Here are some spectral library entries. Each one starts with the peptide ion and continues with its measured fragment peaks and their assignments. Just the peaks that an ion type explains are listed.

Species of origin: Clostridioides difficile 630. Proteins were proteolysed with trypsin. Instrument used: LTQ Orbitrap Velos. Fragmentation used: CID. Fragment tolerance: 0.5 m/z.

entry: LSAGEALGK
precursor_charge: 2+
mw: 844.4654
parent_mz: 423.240
mass: [173.1,183.1,187.1,201.1,204.1,254.2,323.3,388.3,389.2,414.3,517.3,574.4,575.4,627.4,642.4,645.4,646.4,714.5,732.4,733.4]
int: [10,4,9,23,4,8,4,5,1,67,3,23,4,2,4,100,16,3,25,4]
label: ["a2","b2-H2O","y2-NH3","b2","y2","b3-H2O","y7++","y4","y4 iso1","parent-H2O++","y5","y6","y6 iso1","y7-H2O","b7","y7","y7 iso1","y8-H2O","y8","y8 iso1"]
Confidence: 0.99

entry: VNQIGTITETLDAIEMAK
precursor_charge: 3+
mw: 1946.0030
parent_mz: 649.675
mass: [342.2,349.2,438.3,455.2,470.0,478.3,496.4,512.3,520.4,529.4,577.0,586.1,591.4,602.5,611.5,613.3,662.4,668.0,679.0,708.4,726.5,735.5,738.1,746.8,777.4,778.4,794.4,799.9,803.8,865.6,867.7,890.6,891.6,901.2,956.7,991.5,1039.6,1057.6,1356.7]
int: [7,7,4,19,5,31,6,5,8,13,51,8,22,7,21,13,18,9,33,4,17,33,22,13,100,14,11,19,19,18,8,17,8,49,9,13,14,14,7]
label: ["b3","y3","b4-NH3","b4","b9-H2O++","y4","y9++","b5","b10-H2O++","b10++","b11-H2O++","b11++","y5","y11-H2O++","y11++","b6","y6","y12++","b13++","b7-H2O","b7","b14++","y14-H2O++","y14++","y7","y7 iso1","y15-H2O++","b15++","y15++","b16++","y16++","y8","y8 iso1","b17++","b9","y9","b10-H2O","b10","b13"]
Confidence: 0.99

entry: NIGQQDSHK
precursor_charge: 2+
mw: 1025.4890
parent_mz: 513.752
mass: [200.2,228.1,400.4,456.9,468.2,469.3,486.3,504.5,614.3,742.4,781.4,799.4,800.5,880.5]
int: [24,13,21,19,11,13,20,100,10,6,8,90,26,5]
label: ["a2","b2","y7++","y8++","y4-H2O","y4-NH3","y4","parent-H2O++","y5","y6","y7-H2O","y7","y7 iso1","b8"]
Confidence: 0.99

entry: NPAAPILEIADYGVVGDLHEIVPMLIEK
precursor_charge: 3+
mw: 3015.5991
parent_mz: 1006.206
mass: [337.2,354.2,730.4,731.4,888.7,912.5,956.7,968.4,1049.8,1071.7,1106.0,1170.9,1227.4,1321.8,1332.5,1368.1,1592.8]
int: [2,3,4,1,8,6,3,8,7,1,3,8,7,1,100,17,1]
label: ["b4-NH3","b4","y6","y6 iso1","y24+++","y25+++","y17++","y27+++","y19++","y9","y20++","y21++","y22++","y11","y24++","y25++","y14"]
Confidence: 0.99

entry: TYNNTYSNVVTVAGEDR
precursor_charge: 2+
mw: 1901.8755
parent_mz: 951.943
mass: [476.3,547.3,548.3,594.4,646.4,647.5,739.4,747.5,748.4,820.2,846.5,847.5,945.6,1040.6,1041.5,1057.5,1058.7,1059.7,1060.7,1146.7,1147.7,1156.6,1157.6,1239.6,1240.7,1257.6,1258.7,1309.9,1310.8,1338.7,1356.8,1357.8,1409.8,1410.9,1411.9,1427.9,1428.8,1524.9]
int: [39,100,19,11,24,6,14,99,23,23,65,20,7,19,9,21,8,23,8,65,32,20,14,9,8,8,6,39,23,30,25,14,10,24,12,13,8,9]
label: ["y4","y5","y5 iso1","b5","y6","y6 iso1","b6-H2O","y7","y7 iso1","y15++","y8","y8 iso1","y9","b9-NH3","b9-NH3 iso1","b9","b9 iso1","y10","y10 iso1","y11","y11 iso1","b10","b10 iso1","b11-H2O","b11-H2O iso1","b11","b11 iso1","y12","y12 iso1","b12-H2O","b12","b12 iso1","b13-H2O","y13","y13 iso1","b13","b13 iso1","y14"]
Confidence: 0.99